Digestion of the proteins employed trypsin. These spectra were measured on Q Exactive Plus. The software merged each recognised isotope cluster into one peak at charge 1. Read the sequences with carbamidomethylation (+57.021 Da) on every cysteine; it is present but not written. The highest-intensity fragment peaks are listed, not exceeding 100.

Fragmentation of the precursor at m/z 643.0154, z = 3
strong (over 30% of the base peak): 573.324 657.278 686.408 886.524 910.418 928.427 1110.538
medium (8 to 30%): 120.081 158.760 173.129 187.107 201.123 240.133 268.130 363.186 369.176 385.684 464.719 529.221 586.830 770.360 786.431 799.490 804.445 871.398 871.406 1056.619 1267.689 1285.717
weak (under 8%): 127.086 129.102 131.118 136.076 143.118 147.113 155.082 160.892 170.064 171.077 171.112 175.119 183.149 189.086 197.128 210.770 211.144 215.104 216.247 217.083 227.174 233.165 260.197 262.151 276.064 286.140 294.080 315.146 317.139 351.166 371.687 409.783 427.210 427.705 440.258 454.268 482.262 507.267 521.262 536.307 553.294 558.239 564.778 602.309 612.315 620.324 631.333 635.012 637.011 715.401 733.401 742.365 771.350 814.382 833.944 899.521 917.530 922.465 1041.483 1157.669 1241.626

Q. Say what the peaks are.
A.
- 147.113: y1
- 363.186: y3
- 573.324: y5
- 686.408: y6
- 799.490: y7
- 886.524: y8
- 1056.619: y10
- 1157.669: y11
- 317.139: b2
- 529.221: b4
- 657.278: b5
- 770.360: b6
- 385.684: b6++
- 871.406: b7
- 928.427: b8
- 464.719: b8++
- 521.262: b9++
- 564.778: b10++
- 1241.626: b11
- 129.102: y1-H2O
- 910.418: b8-H2O
- 1110.538: b10-H2O
- 612.315: b11-H2O++
- 742.365: a6
- 637.011: parent-H2O+++
- 143.118: internal GL-CO
- 171.112: internal GL
- 173.129: internal LS-CO
- 183.149: internal LP-CO
- 189.086: internal SE-CO
- 201.123: internal LS
- 211.144: internal LP
- 217.083: internal SE
- 227.174: internal LL

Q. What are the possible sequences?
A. CRPDQLTGLSLLPLSEK (0.99)

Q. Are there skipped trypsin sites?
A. None were missed.